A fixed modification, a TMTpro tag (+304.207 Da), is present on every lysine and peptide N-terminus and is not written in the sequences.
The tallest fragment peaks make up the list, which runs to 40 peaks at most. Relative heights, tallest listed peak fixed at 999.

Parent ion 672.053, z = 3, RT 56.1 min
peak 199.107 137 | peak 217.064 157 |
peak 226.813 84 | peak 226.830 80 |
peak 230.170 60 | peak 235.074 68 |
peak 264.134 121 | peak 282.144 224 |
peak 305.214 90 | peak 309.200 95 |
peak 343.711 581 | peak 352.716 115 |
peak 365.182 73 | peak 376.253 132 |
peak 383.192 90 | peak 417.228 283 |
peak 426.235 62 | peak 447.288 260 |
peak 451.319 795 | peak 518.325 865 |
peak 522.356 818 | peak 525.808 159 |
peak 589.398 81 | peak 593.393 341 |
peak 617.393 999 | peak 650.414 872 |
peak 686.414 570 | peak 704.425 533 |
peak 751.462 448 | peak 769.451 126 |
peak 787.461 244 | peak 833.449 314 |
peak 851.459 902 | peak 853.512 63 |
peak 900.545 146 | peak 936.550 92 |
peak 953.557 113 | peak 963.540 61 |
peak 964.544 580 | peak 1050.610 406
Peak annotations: 451.319 = y1+ +K, 522.356 = y2+ +A, 593.393 = y3+ +A, 650.414 = y4+ +G, 751.462 = y5+ +T, 953.557 = y7+ +TT, 1050.610 = y8+ +P, 525.808 = y8++, 376.253 = b1+ +A, 447.288 = b2+ +A, 518.325 = b3+ +A, 617.393 = b4+ +V, 704.425 = b5+ +S, 851.459 = b6+ +M(+15.99), 964.544 = b7+ +I, 686.414 = b5-H2O+, 787.461 = b6-CH4SO+, 833.449 = b6-H2O+, 900.545 = b7-CH4SO+, 589.398 = a4+, 936.550 = a7+, 199.107 = internal-PT, 217.064 = internal-SM(+15.99)-H2O, 235.074 = internal-SM(+15.99), 305.214 = whole tag
Candidates:
1) AAAVSM(+15.99)IPTTTGAAK [0.99]
Molecular formula: C75[13C]14H154N18[15N]4O27S
Bonds covered: 13 of 14
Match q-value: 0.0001
Organism: Bdellovibrio bacteriovorus

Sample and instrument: Sample source (organism): Bdellovibrio bacteriovorus HD100. Experimental condition: strain: HD100 and K-12 MG1655; material: cell pellet; genotype: wild type; medium: Ca/HEPES buffer. The peptides result from digestion with trypsin. Instrument used: Orbitrap Fusion Lumos.